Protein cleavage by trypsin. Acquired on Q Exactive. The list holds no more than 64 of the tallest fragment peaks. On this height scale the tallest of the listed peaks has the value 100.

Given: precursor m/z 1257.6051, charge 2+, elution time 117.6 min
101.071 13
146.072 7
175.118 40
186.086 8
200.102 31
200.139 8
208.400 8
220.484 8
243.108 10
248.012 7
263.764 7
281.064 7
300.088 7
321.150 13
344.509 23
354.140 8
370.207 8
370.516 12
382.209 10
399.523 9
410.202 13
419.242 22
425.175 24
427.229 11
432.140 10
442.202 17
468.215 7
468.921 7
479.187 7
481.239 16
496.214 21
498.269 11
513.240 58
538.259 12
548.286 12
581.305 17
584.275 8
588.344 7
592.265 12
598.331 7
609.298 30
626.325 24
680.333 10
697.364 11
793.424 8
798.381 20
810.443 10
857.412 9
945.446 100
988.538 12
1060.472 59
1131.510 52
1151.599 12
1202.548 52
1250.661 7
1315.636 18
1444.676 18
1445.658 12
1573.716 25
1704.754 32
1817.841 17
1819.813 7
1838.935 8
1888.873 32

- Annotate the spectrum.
  175.118 y(1) +R | 419.242 y(3) +MI | 548.286 y(4) +E | 798.381 y(6) +SY | 945.446 y(7) +F | 1060.472 y(8) +N(+0.98) | 1131.510 y(9) +A | 1202.548 y(10) +A | 1315.636 y(11) +I | 1444.676 y(12) +E | 1573.716 y(13) +E | 1704.754 y(14) +M | 1817.841 y(15) +L | 1888.873 y(16) +A | 200.102 b(2) +AQ | 442.202 b(4) +QN | 513.240 b(5) +A | 626.325 b(6) +I | 697.364 b(7) +A | 810.443 b(8) +L | 425.175 b(4)-NH3 | 496.214 b(5)-NH3 | 609.298 b(6)-NH3 | 680.333 b(7)-NH3 | 793.424 b(8)-NH3 | 598.331 a(6) | 186.086 int. NA | 243.108 int. QN | 370.207 int. NAIA | 427.229 int. QNAI | 101.071 imm(Q)

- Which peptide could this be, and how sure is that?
  AQQNAIALMEEIAAN(+0.98)FSYEMIR (99%)